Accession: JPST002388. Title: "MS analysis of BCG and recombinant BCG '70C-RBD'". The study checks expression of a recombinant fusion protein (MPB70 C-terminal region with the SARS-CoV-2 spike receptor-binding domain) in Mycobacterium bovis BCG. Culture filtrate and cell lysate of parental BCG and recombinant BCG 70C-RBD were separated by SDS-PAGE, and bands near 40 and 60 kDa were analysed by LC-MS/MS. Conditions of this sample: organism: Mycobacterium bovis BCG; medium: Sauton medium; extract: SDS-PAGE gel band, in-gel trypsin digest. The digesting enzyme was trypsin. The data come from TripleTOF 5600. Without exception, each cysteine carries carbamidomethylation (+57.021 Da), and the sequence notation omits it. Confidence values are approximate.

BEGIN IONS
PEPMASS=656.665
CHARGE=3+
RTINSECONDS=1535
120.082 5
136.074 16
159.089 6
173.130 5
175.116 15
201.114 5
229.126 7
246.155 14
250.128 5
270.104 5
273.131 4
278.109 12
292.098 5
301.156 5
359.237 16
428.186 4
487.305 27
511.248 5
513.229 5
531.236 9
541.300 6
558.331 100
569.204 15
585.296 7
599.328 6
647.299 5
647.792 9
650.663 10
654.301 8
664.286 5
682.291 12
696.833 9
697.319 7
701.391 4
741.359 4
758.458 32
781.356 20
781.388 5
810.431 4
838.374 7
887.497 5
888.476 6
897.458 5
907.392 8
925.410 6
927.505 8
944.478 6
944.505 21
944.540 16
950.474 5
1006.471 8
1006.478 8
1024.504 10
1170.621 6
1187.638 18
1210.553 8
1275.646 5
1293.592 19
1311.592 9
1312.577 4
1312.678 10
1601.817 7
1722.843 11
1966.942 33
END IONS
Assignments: y1 +R at 175.116, y2 +A at 246.155, y3 +L at 359.237, y4 +Q at 487.305, y5 +A at 558.331, y7 +TV at 758.458, y8 +E at 887.497, y9 +G at 944.505, y12 +GSV at 1187.638, y16++ at 810.431, y18++ +YA at 927.505, b3 +GGY at 278.109, b6 +AGM[+31.9898] at 569.204, b7 +L at 682.291, b8 +V at 781.356, b9 +G at 838.374, b10 +S at 925.410, b11 +V at 1024.504, b13 +GE at 1210.553, b14 +T at 1311.592, b18 at 1722.843, y2-NH3 at 229.126, y5-NH3 at 541.300, y12-NH3 at 1170.621, y12-H2O++ at 585.296, y16-H2O at 1601.817, b7-H2O at 664.286, b10-H2O at 907.392, b11-H2O at 1006.471, b14-H2O at 1293.592, a3 at 250.128, a7 at 654.301, p-H2O+++ at 650.663, int. AGM[+31.9898] at 292.098, int. GSVG at 301.156, Imm-Y at 136.074, b14 isotope at 1312.577
Best hit: GGYAGM[+31.9898]LVGSVGETVAQLAR
P(correct): 85%
Formula: C83H138N24O29S
Calculated monoisotopic mass: 1966.9782 Da
Bonds covered: 17 of 19
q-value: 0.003